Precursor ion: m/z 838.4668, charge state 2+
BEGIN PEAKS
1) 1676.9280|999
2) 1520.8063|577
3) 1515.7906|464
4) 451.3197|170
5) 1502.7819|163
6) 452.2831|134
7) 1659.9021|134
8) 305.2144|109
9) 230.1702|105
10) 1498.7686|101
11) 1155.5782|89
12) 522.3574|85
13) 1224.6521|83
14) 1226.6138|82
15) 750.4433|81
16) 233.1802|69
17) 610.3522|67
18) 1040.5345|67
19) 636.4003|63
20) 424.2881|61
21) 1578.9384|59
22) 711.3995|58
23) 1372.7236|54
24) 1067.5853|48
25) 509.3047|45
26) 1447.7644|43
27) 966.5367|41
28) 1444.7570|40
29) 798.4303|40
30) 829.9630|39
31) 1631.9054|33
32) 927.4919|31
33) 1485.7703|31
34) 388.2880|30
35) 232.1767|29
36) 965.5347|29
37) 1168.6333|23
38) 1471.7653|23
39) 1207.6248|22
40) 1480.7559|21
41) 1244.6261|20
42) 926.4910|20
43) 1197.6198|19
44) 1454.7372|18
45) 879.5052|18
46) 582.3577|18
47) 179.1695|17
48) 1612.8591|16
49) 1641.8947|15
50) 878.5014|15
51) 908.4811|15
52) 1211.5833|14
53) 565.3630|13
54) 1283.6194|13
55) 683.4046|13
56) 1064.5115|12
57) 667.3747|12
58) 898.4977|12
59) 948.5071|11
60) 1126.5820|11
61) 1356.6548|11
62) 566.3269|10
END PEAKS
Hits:
- (tmtpro)-FGTTSQNNAK(tmtpro) [99%]
Modified residues: a TMTpro tag on the N-terminus and a TMTpro tag on K10; Elemental formula: C60[13C]14H120N16[15N]4O23; Theoretical neutral mass: 1674.9186 Da; Share of listed intensity explained: 25%; Taxon: Python bivittatus; Peptide ends: one end was not made by the enzyme; Residues the ladder does not order: none
Fragment ions: 305.2144: whole tag; 424.2881: a_1; 451.3197: y_1; 452.2831: b_1; 509.3047: b_2; 522.3574: y_2; 582.3577: a_3; 610.3522: b_3; 636.4003: y_3; 683.4046: a_4; 711.3995: b_4; 750.4433: y_4; 798.4303: b_5; 878.5014: y_5; 898.4977: a_6; 908.4811: b_6-H2O; 926.4910: b_6; 948.5071: y_6-NH3; 965.5347: y_6; 1040.5345: b_7; 1224.6521: y_9

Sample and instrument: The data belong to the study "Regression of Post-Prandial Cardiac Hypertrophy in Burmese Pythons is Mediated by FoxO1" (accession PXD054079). The sample was taken from Python bivittatus. Sample conditions: material: heart ventricle tissue; mixed: pooled feeding timepoints (TMT multiplex). Enzymatic digestion was performed using trypsin. Spectrometer: Q Exactive HF-X. Multiply charged fragments may be listed at their singly charged m/z, since the data were charge-deconvoluted.